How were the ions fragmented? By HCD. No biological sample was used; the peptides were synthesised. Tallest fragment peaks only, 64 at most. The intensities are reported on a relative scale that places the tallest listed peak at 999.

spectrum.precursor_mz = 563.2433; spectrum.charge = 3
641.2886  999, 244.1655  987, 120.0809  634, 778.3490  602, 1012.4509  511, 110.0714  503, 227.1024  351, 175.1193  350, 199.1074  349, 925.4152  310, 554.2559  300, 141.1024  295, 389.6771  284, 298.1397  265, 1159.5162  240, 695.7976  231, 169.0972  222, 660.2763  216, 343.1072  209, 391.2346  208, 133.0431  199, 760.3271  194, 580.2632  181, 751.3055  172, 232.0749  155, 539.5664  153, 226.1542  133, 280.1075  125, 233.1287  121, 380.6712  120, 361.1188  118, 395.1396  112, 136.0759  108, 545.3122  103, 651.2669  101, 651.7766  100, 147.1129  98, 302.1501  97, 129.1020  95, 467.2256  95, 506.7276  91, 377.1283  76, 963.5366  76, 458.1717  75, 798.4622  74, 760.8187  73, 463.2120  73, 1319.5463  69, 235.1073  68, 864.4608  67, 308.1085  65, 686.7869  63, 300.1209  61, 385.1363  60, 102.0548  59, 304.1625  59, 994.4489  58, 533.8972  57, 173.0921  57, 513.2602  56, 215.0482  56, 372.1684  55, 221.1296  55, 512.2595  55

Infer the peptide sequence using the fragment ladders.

The precursor at m/z 563.2433 with charge 3+ has a neutral mass of 1686.708 Da.

Start at 19.018 (water plus a proton) and follow the y series from the C-terminus:
y1 175.1193: +156.1015 = R
y2 304.1625: +129.0432 = E
y3 467.2256: +163.0631 = Y
y4 554.2559: +87.0303 = S
y5 641.2886: +87.0327 = S
y6 778.3490: +137.0604 = H
y7 925.4152: +147.0662 = F
y8 1012.4509: +87.0357 = S
y9 1159.5162: +147.0653 = F
y10 1319.5463: +160.0301 = C(+57.02)
MH+ exceeds the last y ion by 368.17, corresponding to a gap, not read here

Starting from a proton (1.007), the b series reads from the N-terminus:
b2 169.0972: +168.0899 = perhaps A + P (order unknown)
b3 298.1397: +129.0425 = E

From b 298.1397, y 1319.5463 and the neutral mass: 71.04 = A

Combined: <gap 168.0899>EAC[+57.0215]FSFHSSYER. These steps give only the mass of each gap.

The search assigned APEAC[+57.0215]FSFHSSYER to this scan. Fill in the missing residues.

Gap 168.0899 -> AP (168.090)
Peptide mass: 1686.710 Da (calculated).

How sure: almost certain, 99%
Matched peaks:
y1 175.1193
y2 304.1625
y3 467.2256
y4 554.2559
y5 641.2886
y6 778.3490
y6^2+ 389.6771
y7 925.4152
y7^2+ 463.2120
y8 1012.4509
y8^2+ 506.7276
y9 1159.5162
y9^2+ 580.2632
y10 1319.5463
y10^2+ 660.2763
y11^2+ 695.7976
y13^3+ 539.5664
b2 169.0972
b3 298.1397
y6-H2O^2+ 380.6712
y10-H2O^2+ 651.2669
y11-H2O^2+ 686.7869
y12-H2O^2+ 751.3055
a2 141.1024
PE-CO internal 199.1074
PE internal 227.1024
AC[+57.0215] internal 232.0749
FS internal 235.1073
C[+57.0215]F internal 308.1085
EAC[+57.0215]-H2O internal 343.1072
EAC[+57.0215] internal 361.1188
SFH internal 372.1684
C[+57.0215]FS-H2O internal 377.1283
C[+57.0215]FS internal 395.1396
PEAC[+57.0215] internal 458.1717
E immonium 102.0548
H immonium 110.0714
F immonium 120.0809
C(cam) immonium 133.0431
Y immonium 136.0759